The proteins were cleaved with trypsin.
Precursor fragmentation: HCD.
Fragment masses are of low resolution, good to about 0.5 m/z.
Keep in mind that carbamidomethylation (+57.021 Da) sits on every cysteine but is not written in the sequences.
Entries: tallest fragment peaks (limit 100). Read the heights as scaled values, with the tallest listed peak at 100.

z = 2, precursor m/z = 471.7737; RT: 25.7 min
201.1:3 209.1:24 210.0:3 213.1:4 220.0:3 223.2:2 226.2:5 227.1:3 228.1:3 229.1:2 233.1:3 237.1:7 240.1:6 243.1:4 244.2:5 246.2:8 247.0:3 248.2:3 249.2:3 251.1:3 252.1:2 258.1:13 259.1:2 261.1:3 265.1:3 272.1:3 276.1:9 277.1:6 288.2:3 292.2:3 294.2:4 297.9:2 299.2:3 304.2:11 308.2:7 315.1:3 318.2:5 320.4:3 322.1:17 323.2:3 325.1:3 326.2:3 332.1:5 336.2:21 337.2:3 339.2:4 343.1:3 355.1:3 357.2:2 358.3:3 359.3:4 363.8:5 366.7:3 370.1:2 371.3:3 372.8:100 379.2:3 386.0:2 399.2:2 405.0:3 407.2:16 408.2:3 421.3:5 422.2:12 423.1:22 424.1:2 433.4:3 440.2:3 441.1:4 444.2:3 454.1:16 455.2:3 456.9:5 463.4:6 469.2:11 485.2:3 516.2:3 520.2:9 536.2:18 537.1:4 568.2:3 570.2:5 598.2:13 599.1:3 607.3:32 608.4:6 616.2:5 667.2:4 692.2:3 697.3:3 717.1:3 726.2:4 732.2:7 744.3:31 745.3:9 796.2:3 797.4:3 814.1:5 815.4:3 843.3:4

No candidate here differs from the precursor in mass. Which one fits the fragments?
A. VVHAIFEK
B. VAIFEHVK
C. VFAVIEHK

A fits best.

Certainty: 0.99
What each peak is: 372.8 y6²⁺, 607.3 y5, 744.3 y6, 423.1 y3, 336.2 b3, 536.2 y4, 407.2 b4, 258.1 y2-H2O, 422.2 y7²⁺, 304.2 y5²⁺, 745.3 y6 iso1, 520.2 b5, 276.1 y2, 308.2 a3, 608.4 y5 iso1, 318.2 b3-H2O, 537.1 y4 iso1, 667.2 b6, 408.2 b4 iso1, 424.1 y3 iso1